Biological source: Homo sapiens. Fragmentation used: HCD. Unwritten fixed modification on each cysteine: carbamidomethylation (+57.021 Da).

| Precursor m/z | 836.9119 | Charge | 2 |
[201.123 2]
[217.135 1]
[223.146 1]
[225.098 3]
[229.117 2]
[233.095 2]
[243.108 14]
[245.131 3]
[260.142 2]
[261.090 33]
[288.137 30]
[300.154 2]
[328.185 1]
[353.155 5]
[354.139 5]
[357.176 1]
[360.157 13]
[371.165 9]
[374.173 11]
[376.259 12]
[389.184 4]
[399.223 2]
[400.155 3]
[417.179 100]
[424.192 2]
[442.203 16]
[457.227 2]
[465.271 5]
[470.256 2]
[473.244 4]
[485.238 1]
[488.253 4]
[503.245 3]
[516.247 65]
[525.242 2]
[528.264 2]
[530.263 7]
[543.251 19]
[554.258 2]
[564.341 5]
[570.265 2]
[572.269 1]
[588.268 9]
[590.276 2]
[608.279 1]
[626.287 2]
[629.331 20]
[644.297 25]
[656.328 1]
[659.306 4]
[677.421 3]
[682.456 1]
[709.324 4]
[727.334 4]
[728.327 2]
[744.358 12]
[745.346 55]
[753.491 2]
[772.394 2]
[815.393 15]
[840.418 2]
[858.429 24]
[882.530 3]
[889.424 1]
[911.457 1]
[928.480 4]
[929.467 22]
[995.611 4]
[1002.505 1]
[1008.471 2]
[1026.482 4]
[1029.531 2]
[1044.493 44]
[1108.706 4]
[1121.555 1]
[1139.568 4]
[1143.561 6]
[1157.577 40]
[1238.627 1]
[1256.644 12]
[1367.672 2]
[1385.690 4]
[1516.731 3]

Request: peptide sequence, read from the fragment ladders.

A precursor at m/z 836.9119 with charge 2+ means a neutral mass of 1671.809 Da.

Series: y; read from: C-terminus; start: water plus a proton (19.018):
y2 243.108: +224.090 = a gap (could be H + S, in either order)
y3 371.165: +128.057 = Q
y4 442.203: +71.038 = A
y5 543.251: +101.048 = T
y6 644.297: +101.046 = T
y7 745.346: +101.049 = T
y8 858.429: +113.083 = L/I
y9 929.467: +71.038 = A
y10 1044.493: +115.026 = D
y11 1157.577: +113.084 = L/I
y12 1256.644: +99.067 = V
y13 1385.690: +129.046 = E
y14 1516.731: +131.041 = M
MH+ minus the last y ion: 156.09 = a gap (could be R, or G + V, in either order)

From a start of one proton (1.007), the b ions read from the N-terminal end:
b2 288.137: +287.130 = a gap (could be M + R, or T + W, in either order)
b3 417.179: +129.042 = E
b4 516.247: +99.068 = V
b5 629.331: +113.084 = L/I
b6 744.358: +115.027 = D
b7 815.393: +71.035 = A
b8 928.480: +113.087 = L/I
b9 1029.531: +101.051 = T

What the steps support is [156.09 Da]MEVLDALTTTAQ[224.090 Da]; they leave the rest open. I and L are not distinguished.

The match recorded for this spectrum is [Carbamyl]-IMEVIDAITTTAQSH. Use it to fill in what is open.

[Carbamyl]-I weighs 156.090, for the gap of 156.09.
SH weighs 224.091, for the gap of 224.090.
Peptide mass: 1671.814 Da (calculated).

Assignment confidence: near certain
Interpreted peaks: 243.108 -> y2 | 371.165 -> y3 | 442.203 -> y4 | 543.251 -> y5 | 644.297 -> y6 | 745.346 -> y7 | 858.429 -> y8 | 929.467 -> y9 | 1044.493 -> y10 | 1157.577 -> y11 | 1256.644 -> y12 | 1385.690 -> y13 | 1516.731 -> y14 | 288.137 -> b2 | 417.179 -> b3 | 516.247 -> b4 | 629.331 -> b5 | 744.358 -> b6 | 815.393 -> b7 | 928.480 -> b8 | 1029.531 -> b9 | 225.098 -> y2-H2O | 353.155 -> y3-H2O | 354.139 -> y3-NH3 | 424.192 -> y4-H2O | 525.242 -> y5-H2O | 626.287 -> y6-H2O | 727.334 -> y7-H2O | 840.418 -> y8-H2O | 911.457 -> y9-H2O | 1026.482 -> y10-H2O | 1139.568 -> y11-H2O | 1238.627 -> y12-H2O | 1367.672 -> y13-H2O | 260.142 -> a2 | 389.184 -> a3 | 488.253 -> a4 | 201.123 -> internal EV-CO | 229.117 -> internal EV | 233.095 -> internal ME-CO | 261.090 -> internal ME | 300.154 -> internal IDA | 328.185 -> internal VID | 360.157 -> internal MEV | 399.223 -> internal VIDA | 457.227 -> internal EVID | 473.244 -> internal MEVI